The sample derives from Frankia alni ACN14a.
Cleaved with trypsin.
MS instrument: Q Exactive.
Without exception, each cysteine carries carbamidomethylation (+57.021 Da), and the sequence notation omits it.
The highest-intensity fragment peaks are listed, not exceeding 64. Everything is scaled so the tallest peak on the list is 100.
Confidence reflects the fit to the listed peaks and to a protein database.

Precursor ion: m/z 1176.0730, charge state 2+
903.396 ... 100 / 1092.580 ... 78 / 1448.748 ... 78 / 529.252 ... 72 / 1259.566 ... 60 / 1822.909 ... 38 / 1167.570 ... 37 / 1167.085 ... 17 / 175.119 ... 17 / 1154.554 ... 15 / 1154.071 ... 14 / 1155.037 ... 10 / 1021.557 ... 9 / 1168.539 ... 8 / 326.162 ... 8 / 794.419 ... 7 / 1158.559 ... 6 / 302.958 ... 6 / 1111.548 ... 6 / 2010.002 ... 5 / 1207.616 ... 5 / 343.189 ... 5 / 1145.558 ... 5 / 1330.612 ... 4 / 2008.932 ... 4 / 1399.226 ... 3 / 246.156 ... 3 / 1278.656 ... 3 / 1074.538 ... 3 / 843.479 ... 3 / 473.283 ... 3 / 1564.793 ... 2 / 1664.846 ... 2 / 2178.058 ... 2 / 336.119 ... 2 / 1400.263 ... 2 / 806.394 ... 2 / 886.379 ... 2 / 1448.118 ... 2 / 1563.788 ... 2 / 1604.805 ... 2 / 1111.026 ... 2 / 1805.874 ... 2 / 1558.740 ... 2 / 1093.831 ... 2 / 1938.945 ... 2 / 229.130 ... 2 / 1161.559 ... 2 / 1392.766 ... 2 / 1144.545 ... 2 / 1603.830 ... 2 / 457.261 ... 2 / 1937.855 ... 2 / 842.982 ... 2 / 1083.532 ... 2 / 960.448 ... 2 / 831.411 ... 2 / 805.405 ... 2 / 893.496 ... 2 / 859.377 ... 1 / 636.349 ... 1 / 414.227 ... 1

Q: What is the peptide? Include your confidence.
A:
  WRADGTTDGLADAQVGTYGAVAR [0.99]

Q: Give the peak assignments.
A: 903.396 [b8], 1092.580 [y11], 1448.748 [y15], 529.252 [b4], 1259.566 [b12], 1822.909 [y19], 1167.570 [p-NH3^2], 1167.085 [p-H2O^2], 175.119 [y1], 1021.557 [y10], 326.162 [b2-NH3], 794.419 [y8], 1207.616 [y12], 343.189 [b2], 1330.612 [b13], 2008.932 [y21], 246.156 [y2], 1278.656 [y13], 1074.538 [y22-NH3^2], 473.283 [y5], 1564.793 [y16+i], 1664.846 [y17], 886.379 [b8-NH3], 1563.788 [y16], 1805.874 [y19-NH3], 229.130 [y2-NH3], 1144.545 [b11], 960.448 [y20-H2O^2], 893.496 [y9], 636.349 [y6], 414.227 [b3]

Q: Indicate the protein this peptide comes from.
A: Methyltransferase (FRAAL4035, Q0RIJ1), residues 261 to 283.

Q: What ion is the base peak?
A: m/z 903.396, ion b8, the first 8 residues (WRADGTTD), charge 1+.

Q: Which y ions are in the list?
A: y1, y2, y5, y6, y8, y9, y10, y11, y12, y13, y15, y16, y17, y19 and y21.

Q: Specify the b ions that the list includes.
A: b2, b3, b4, b8, b11, b12 and b13.